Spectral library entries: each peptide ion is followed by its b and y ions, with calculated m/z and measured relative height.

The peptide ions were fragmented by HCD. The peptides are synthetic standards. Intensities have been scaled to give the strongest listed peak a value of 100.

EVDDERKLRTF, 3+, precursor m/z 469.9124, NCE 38
(166.086, 7.1) (y1)
(229.118, 1.6) (b2)
(267.134, 4.9) (y2)
(410.761, 20.3) (y6(2+))
(423.235, 6.8) (y3)
(475.283, 100.0) (y7(2+))
(532.796, 36.0) (y8(2+))
(536.319, 11.6) (y4)
(571.302, 1.5) (b9(2+))
(590.309, 94.9) (y9(2+))
(621.826, 3.0) (b10(2+))
(639.844, 13.3) (y10(2+))
(664.414, 10.0) (y5)

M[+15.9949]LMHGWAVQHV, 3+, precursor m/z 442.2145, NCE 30
(118.086, 100.0) (y1)
(255.145, 73.3) (y2)
(383.204, 20.2) (y3)
(467.238, 16.3) (y8(2+))
(482.272, 20.3) (y4)
(532.758, 16.7) (y9(2+))
(553.309, 45.2) (y5)
(796.410, 14.5) (y7)

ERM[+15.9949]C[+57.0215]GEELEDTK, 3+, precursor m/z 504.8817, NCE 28
(147.113, 8.4) (y1)
(246.619, 1.3) (y4(2+))
(248.160, 64.9) (y2)
(286.151, 4.5) (b2)
(297.112, 3.0) (b4(2+))
(303.161, 13.0) (y5(2+))
(325.623, 15.0) (b5(2+))
(363.187, 30.4) (y3)
(367.682, 1.6) (y6(2+))
(390.144, 19.4) (b6(2+))
(432.203, 12.5) (y7(2+))
(433.186, 8.8) (b3)
(454.665, 14.1) (b7(2+))
(492.230, 76.8) (y4)
(511.208, 7.1) (b8(2+))
(540.729, 1.3) (y9(2+))
(575.729, 1.3) (b9(2+))
(593.217, 10.0) (b4)
(605.314, 97.9) (y5)
(614.247, 1.5) (y10(2+))
(650.238, 24.2) (b5)
(692.298, 3.9) (y11(2+))
(734.357, 100.0) (y6)
(779.281, 31.4) (b6)
(863.399, 19.2) (y7)
(908.324, 28.8) (b7)
(920.421, 8.9) (y8)
(1021.408, 2.6) (b8)
(1080.451, 1.0) (y9)

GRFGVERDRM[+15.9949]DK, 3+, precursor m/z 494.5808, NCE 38
(147.113, 24.1) (y1)
(214.130, 30.8) (b2)
(259.148, 4.1) (b5(2+))
(262.140, 9.2) (y2)
(361.198, 4.3) (b3)
(401.720, 21.2) (b7(2+))
(418.220, 72.0) (b4)
(418.706, 3.5) (y6(2+))
(459.233, 100.0) (b8(2+))
(517.288, 54.1) (b5)
(537.284, 10.2) (b9(2+))
(561.272, 9.6) (y9(2+))
(565.276, 4.2) (y4)
(634.806, 12.1) (y10(2+))
(646.331, 48.6) (b6)
(668.315, 4.1) (b11(2+))
(917.459, 5.4) (b8)

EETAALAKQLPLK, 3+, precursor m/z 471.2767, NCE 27
(147.113, 9.6) (y1)
(259.092, 3.5) (b2)
(260.197, 1.9) (y2)
(357.250, 14.1) (y3)
(363.747, 3.6) (y6(2+))
(399.266, 13.1) (y7(2+))
(455.808, 29.5) (y8(2+))
(470.334, 4.6) (y4)
(491.326, 60.4) (y9(2+))
(526.845, 53.9) (y10(2+))
(577.369, 100.0) (y11(2+))
(598.392, 6.7) (y5)
(641.890, 8.2) (y12(2+))
(726.487, 5.1) (y6)
(797.524, 10.5) (y7)
(910.608, 2.1) (y8)
(981.646, 2.4) (y9)

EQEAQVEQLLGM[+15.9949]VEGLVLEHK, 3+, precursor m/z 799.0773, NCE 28
(147.113, 2.7) (y1)
(258.108, 32.7) (b2)
(284.172, 14.7) (y2)
(313.187, 1.1) (y5(2+))
(387.151, 13.5) (b3)
(398.240, 3.2) (y7(2+))
(413.214, 11.3) (y3)
(458.188, 5.8) (b4)
(462.761, 3.6) (y8(2+))
(512.295, 6.6) (y9(2+))
(526.298, 21.6) (y4)
(585.813, 6.0) (y10(2+))
(614.324, 38.6) (y11(2+))
(625.367, 13.1) (y5)
(670.866, 26.6) (y12(2+))
(685.315, 9.6) (b6)
(727.408, 22.9) (y13(2+))
(738.451, 4.5) (y6)
(791.437, 24.4) (y14(2+))
(795.472, 22.2) (y7)
(814.358, 3.1) (b7)
(855.958, 100.0) (y15(2+))
(905.493, 95.4) (y16(2+))
(924.515, 26.6) (y8)
(942.416, 10.6) (b8)
(969.522, 55.4) (y17(2+))
(1005.040, 49.7) (y18(2+))
(1023.583, 15.6) (y9)
(1055.500, 7.6) (b9)
(1069.562, 62.7) (y19(2+))
(1168.584, 3.5) (b10)
(1170.619, 7.2) (y10)
(1225.606, 2.6) (b11)
(1227.640, 39.5) (y11)
(1340.724, 14.7) (y12)
(1453.808, 4.0) (y13)
(1710.909, 1.5) (y15)